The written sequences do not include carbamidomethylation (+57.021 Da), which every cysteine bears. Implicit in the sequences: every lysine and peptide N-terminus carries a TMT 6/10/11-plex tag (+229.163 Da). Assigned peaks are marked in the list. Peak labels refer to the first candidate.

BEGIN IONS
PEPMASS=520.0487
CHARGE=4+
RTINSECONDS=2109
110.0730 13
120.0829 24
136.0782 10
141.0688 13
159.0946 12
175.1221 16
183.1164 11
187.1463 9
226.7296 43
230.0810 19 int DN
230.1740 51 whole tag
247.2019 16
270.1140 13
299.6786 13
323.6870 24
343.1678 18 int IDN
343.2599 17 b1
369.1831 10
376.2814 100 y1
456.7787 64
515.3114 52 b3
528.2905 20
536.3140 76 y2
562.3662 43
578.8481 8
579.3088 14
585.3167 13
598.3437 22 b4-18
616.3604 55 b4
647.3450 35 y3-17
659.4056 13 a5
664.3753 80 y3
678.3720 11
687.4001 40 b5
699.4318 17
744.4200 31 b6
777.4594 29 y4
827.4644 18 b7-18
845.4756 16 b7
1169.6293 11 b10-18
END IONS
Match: IGDTAGTIDNIIQCK 99%
Modifications: only the fixed ones | Share of listed intensity explained: 62% | Bonds covered: 10 of 14 | Measured neutral mass: 2076.166 Da | Stretches of unproven order: G2-D3, I8-I11

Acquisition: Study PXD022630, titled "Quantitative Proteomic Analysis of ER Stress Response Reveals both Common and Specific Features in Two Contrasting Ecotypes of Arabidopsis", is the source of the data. organism=Arabidopsis thaliana. The sample: material: whole seedlings. enzyme=trypsin. The peptide ions were fragmented by HCD; the mass spectrometer was Q Exactive.